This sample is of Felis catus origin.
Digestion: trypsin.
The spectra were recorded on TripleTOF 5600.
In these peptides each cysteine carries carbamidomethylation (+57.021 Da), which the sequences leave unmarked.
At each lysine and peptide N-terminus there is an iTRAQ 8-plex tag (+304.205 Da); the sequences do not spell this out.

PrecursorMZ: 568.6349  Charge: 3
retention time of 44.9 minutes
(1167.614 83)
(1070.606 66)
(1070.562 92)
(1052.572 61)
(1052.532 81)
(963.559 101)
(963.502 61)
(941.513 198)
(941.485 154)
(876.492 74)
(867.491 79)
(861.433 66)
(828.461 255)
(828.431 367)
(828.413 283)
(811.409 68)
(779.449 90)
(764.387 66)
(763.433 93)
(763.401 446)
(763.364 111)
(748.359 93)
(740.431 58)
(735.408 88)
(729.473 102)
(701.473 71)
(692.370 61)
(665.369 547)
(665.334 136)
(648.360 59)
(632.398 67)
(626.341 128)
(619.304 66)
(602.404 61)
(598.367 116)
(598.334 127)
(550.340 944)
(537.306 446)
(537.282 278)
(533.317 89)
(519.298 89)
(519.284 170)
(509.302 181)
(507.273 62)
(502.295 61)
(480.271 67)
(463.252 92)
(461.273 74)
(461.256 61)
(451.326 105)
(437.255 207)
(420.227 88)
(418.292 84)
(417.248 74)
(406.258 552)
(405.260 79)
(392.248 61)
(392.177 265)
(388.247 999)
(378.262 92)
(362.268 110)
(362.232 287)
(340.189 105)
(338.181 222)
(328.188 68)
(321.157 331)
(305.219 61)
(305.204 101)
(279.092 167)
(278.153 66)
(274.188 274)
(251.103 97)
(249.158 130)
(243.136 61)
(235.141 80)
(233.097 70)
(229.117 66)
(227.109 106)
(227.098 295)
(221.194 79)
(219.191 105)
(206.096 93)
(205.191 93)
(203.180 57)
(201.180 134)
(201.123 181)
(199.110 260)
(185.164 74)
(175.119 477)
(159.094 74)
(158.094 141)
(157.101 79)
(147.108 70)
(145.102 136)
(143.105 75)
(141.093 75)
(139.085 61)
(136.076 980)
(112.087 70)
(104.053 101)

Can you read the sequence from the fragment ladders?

The precursor, m/z 568.6349 with charge state 3+, has neutral mass 1702.883 Da.

y-ion ladder, read starting at the C-terminus, from H2O plus a proton (19.018):
y1 175.119: +156.101 = R
y2 338.181: +163.062 = Y
y3 437.255: +99.074 = V
y4 550.340: +113.085 = L/I
y5 665.369: +115.029 = D
y6 828.431: +163.062 = Y
y7 941.513: +113.082 = L/I
y8 1070.562: +129.049 = E
y9 1167.614: +97.052 = P
Last y -> MH+ (whole peptide): 536.28 = perhaps M + T, after taking off the terminal +304.21 (order unknown)

b series, read from the N-terminus, beginning at a proton (1.007):
b1 406.258: +405.251 = T with the terminal +304.21
b2 537.306: +131.048 = M
b4 763.401: +226.095 = perhaps E + P (order unknown)
b5 876.492: +113.091 = L/I

It matches TMPELYDLVYR, which is 1702.891 Da by calculation. Caveat: nothing in these steps tells L from I.

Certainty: 0.99
Interpreted peaks:
M immonium	104.053
R-17 immonium	112.087
Y immonium	136.076
y1-17	158.094
y1	175.119
internal-EL	243.136
y2-17	321.157
internal-DLV	328.188
y2	338.181
internal-PEL	340.189
a1	378.262
b1	406.258
y3-17	420.227
y3	437.255
a2	509.302
b2-18	519.298
y4-17	533.317
b2	537.306
y4	550.340
y5	665.369
a4	735.408
b4	763.401
y6-17	811.409
y6	828.431
b5	876.492
y7	941.513
y8	1070.562
y9	1167.614